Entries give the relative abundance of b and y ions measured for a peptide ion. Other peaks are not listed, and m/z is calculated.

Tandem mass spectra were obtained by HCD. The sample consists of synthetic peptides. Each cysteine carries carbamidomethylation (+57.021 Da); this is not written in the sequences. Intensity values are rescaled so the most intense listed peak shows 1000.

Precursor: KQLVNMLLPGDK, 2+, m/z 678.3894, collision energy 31
147.113 [50] "y1"
257.161 [60] "b2"
262.140 [60] "y2"
319.161 [60] "y3"
370.245 [70] "b3"
416.214 [1000] "y4"
469.313 [50] "b4"
529.298 [130] "y5"
583.356 [20] "b5"
605.337 [50] "b11²⁺"
642.382 [60] "y6"
714.397 [40] "b6"
773.423 [40] "y7"
827.481 [80] "b7"
887.466 [140] "y8"
940.565 [190] "b8"
986.534 [130] "y9"
1099.618 [200] "y10"
1209.666 [20] "b11"
1227.677 [80] "y11"

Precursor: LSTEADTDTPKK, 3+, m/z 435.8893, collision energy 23
147.113 [40] "y1"
201.123 [220] "b2"
237.158 [40] "y4²⁺"
345.195 [60] "y6²⁺"
372.261 [70] "y3"
402.709 [20] "y7²⁺"
431.214 [20] "b4"
438.227 [130] "y8²⁺"
473.308 [80] "y4"
502.748 [200] "y9²⁺"
553.272 [780] "y10²⁺"
596.788 [1000] "y11²⁺"
617.278 [20] "b6"
689.383 [50] "y6"
804.410 [70] "y7"
833.352 [20] "b8"
875.447 [140] "y8"
1004.490 [30] "y9"

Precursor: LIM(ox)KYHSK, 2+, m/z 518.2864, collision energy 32
147.113 [540] "y1"
227.175 [410] "b2"
234.145 [340] "y2"
371.204 [250] "y3"
374.211 [120] "b3"
405.202 [490] "y6²⁺"
445.234 [40] "b7²⁺"
461.744 [590] "y7²⁺"
502.306 [40] "b4"
534.267 [410] "y4"
662.362 [430] "y5"
665.369 [50] "b5"
802.428 [80] "b6"
809.397 [1000] "y6"
889.460 [70] "b7"
922.482 [120] "y7"

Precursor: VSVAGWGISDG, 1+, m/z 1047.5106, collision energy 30
187.108 [350] "b2"
278.098 [600] "y3"
286.176 [200] "b3"
391.182 [150] "y4"
448.204 [350] "y5"
600.314 [525] "b6"
634.283 [650] "y6"
657.336 [1000] "b7"
691.305 [325] "y7"
762.342 [175] "y8"
770.420 [400] "b8"
861.410 [150] "y9"

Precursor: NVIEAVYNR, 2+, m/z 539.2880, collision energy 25
175.119 [100] "y1"
214.119 [790] "b2"
289.162 [30] "y2"
311.669 [50] "y5²⁺"
327.203 [240] "b3"
376.190 [70] "y6²⁺"
432.732 [120] "y7²⁺"
452.225 [160] "y3"
456.245 [60] "b4"
482.267 [30] "y8²⁺"
527.282 [50] "b5"
551.294 [150] "y4"
622.331 [370] "y5"
626.351 [20] "b6"
751.373 [1000] "y6"
864.457 [1000] "y7"

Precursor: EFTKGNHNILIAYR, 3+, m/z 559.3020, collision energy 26
175.119 [50] "y1"
277.118 [60] "b2"
338.182 [20] "y2"
407.696 [160] "b7²⁺"
409.219 [250] "y3"
464.717 [520] "b8²⁺"
500.290 [40] "y8²⁺"
521.259 [220] "b9²⁺"
522.303 [660] "y4"
577.801 [110] "b10²⁺"
585.823 [140] "y10²⁺"
635.388 [1000] "y5"
649.870 [130] "y11²⁺"
669.862 [20] "b12²⁺"
700.394 [390] "y12²⁺"
748.472 [330] "y6"
773.928 [20] "y13²⁺"
814.384 [60] "b7"
862.515 [180] "y7"

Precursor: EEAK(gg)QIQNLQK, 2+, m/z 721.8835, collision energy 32
147.113 [340] "y1"
259.092 [520] "b2"
275.171 [190] "y2"
388.255 [230] "y3"
502.298 [440] "y4"
557.322 [160] "y8²⁺"
572.267 [110] "b4"
592.841 [80] "y9²⁺"
630.357 [600] "y5"
743.441 [740] "y6"
813.410 [70] "b6"
871.500 [1000] "y7"
1113.637 [220] "y8"
1168.596 [80] "b9"
1184.675 [230] "y9"

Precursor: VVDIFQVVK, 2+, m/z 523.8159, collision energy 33
147.113 [70] "y1"
199.144 [290] "b2"
246.181 [80] "y2"
314.171 [200] "b3"
345.250 [120] "y3"
427.255 [10] "b4"
473.308 [80] "y4"
620.377 [280] "y5"
702.382 [60] "b6"
733.461 [170] "y6"
848.488 [1000] "y7"
947.556 [180] "y8"

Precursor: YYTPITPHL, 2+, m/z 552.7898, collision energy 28
132.102 [30] "y1"
269.161 [180] "y2"
327.134 [640] "b2"
339.203 [400] "y6²⁺"
366.214 [610] "y3"
389.727 [290] "y7²⁺"
428.182 [250] "b3"
467.261 [170] "y4"
580.345 [120] "y5"
677.398 [1000] "y6"
778.446 [670] "y7"
941.509 [50] "y8"